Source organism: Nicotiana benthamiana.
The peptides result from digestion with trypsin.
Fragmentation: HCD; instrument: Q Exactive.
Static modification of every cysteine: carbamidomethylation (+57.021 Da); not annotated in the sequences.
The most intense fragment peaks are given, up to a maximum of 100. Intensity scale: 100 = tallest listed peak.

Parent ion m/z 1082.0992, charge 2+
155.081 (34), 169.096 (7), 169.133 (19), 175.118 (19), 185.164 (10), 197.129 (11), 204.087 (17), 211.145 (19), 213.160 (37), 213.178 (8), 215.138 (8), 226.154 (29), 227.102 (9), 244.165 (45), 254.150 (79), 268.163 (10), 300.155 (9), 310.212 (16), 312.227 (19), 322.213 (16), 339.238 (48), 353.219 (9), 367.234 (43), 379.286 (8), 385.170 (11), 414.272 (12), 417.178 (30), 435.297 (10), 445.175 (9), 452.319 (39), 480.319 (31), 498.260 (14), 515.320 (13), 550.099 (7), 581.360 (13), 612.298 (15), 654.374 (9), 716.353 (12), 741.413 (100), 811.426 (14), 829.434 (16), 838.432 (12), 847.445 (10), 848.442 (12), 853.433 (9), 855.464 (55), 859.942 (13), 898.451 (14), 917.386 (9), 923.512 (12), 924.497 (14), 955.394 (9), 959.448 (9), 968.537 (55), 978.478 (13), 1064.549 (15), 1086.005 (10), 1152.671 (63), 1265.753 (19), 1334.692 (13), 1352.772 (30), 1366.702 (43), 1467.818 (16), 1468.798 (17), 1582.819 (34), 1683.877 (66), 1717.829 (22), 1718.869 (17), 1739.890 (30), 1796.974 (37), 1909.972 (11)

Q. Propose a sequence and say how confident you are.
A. GPVLLTDDSLALLNPETGLPK
ID confidence: very high

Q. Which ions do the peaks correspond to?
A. [(244.165, "y2+"), (414.272, "y4+"), (515.320, "y5+"), (741.413, "y7+"), (855.464, "y8+"), (968.537, "y9+"), (1152.671, "y11+"), (1265.753, "y12+"), (1352.772, "y13+"), (1467.818, "y14+"), (1582.819, "y15+"), (1683.877, "y16+"), (1796.974, "y17+"), (155.081, "b2+"), (254.150, "b3+"), (367.234, "b4+"), (480.319, "b5+"), (581.360, "b6+"), (811.426, "b8+"), (898.451, "b9+"), (339.238, "y3-H2O+"), (838.432, "y8-NH3+"), (1064.549, "b11-H2O+"), (226.154, "a3+"), (452.319, "a5+"), (169.133, "PV-CO internal"), (185.164, "VL-CO internal"), (197.129, "PV internal"), (211.145, "LP internal"), (213.160, "VL internal"), (215.138, "LT internal"), (227.102, "PE internal"), (268.163, "GLP internal"), (310.212, "PVL internal"), (385.170, "PETG internal")]

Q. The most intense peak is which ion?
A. Peak m/z 741.413 -> y7+: the last 7 residues (PETGLPK), charge 1+.

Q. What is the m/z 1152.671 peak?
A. The identity of the m/z 1152.671 peak is y11+: the last 11 residues (ALLNPETGLPK), charge 1+.

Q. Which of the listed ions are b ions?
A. b2, b3, b4, b5, b6, b8 and b9.

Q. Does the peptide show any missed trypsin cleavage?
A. Missed cleavages: none.